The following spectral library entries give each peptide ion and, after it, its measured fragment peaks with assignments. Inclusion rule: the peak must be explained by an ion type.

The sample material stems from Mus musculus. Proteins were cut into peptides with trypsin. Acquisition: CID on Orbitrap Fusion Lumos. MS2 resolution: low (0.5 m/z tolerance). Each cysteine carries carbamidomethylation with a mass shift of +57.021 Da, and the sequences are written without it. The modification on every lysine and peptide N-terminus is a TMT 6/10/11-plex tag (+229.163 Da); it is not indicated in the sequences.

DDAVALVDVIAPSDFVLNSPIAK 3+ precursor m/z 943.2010
<mz>1086.25</mz><i>100</i> <b19^2>
<mz>1311.94</mz><i>95</i> <b11>
<mz>657.38</mz><i>74</i> <y4>
<mz>1240.59</mz><i>64</i> <b10>
<mz>913.64</mz><i>45</i> <b7>
<mz>744.41</mz><i>38</i> <y5>
<mz>1028.73</mz><i>33</i> <b8>
<mz>1127.64</mz><i>29</i> <b9>
<mz>858.49</mz><i>29</i> <y6>
<mz>1241.44</mz><i>23</i> <b10 13C>
<mz>971.61</mz><i>23</i> <y7>
<mz>658.55</mz><i>21</i> <y4 13C>
<mz>1042.55</mz><i>20</i> <b18^2>
<mz>1070.51</mz><i>19</i> <y8>
<mz>985.81</mz><i>18</i> <b17^2>
<mz>954.59</mz><i>18</i> <y7-NH3>
<mz>1516.85</mz><i>17</i> <y12>
<mz>447.33</mz><i>15</i> <y2>
<mz>376.28</mz><i>14</i> <y1>
<mz>972.75</mz><i>14</i> <y7 13C>
<mz>900.46</mz><i>11</i> <y15^2>
Probability: 99%